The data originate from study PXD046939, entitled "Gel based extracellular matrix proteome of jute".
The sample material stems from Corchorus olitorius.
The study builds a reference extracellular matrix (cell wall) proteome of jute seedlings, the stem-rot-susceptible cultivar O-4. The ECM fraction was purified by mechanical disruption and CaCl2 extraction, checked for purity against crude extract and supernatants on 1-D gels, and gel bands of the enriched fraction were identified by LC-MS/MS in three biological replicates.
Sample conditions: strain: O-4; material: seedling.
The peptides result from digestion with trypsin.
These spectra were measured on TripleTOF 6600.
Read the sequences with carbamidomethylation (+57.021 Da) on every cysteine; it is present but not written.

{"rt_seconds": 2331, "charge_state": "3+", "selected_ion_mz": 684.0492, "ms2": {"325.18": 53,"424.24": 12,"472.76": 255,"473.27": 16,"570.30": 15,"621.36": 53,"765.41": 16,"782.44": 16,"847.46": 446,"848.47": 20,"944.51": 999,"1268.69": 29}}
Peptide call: IVNAGDLVPNLPPEGIIYR - 90%
Chemical formula: C94H152N24O27; Theoretical neutral mass: 2049.1259 Da; From protein: Phospholipase A1 (COLO4_31327, A0A1R3H535); Protein positions: 265-283; Taxon: Corchorus olitorius; Measured neutral mass: 2049.126 Da; Residues the ladder does not order: I1-D6, L7-V8, P9-L11, P13-E14, G15-R19
Ion assignments:
325.18 internal PNL
424.24 y7++
472.76 y8++
570.30 b6
621.36 y5
765.41 b8-NH3
782.44 b8
847.46 y7
848.47 y7 isotope
944.51 y8
1268.69 y11